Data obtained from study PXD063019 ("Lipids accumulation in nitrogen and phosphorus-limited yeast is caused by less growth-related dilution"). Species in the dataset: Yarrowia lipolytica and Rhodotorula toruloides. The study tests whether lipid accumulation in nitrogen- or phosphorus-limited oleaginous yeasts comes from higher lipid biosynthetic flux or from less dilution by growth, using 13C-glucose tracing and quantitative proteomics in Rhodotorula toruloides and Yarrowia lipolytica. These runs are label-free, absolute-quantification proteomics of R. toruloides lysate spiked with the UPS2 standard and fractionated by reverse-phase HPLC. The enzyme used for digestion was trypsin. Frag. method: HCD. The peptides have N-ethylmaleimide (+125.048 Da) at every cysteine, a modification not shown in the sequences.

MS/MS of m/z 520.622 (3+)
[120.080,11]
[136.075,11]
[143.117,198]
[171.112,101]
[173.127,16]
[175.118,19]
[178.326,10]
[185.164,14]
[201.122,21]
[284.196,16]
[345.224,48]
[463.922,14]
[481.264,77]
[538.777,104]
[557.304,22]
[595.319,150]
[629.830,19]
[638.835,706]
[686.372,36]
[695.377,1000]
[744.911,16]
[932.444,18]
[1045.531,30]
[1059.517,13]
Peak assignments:
175.118: y1
345.224: y3
557.304: y5
481.264: y8^2
538.777: y9^2
595.319: y10^2
638.835: y11^2
695.377: y12^2
463.922: y12^3
744.911: y13^2
171.112: b2
284.196: b3
1059.517: y9-NH3
629.830: y11-H2O^2
686.372: y12-H2O^2
143.117: a2
173.127: internal IS-CO
201.122: internal IS
120.080: immonium F
Best candidate: AVISIDTFRPDVAR
How sure: 99%
Next best: nothing close
Mods: none; Formula: C69H114N20O21; Theoretical neutral mass: 1558.8467 Da; Intensity explained: 97%; Bonds covered: 9 of 13; Order taken from the database: T7-R9, P10-D11, V12-A13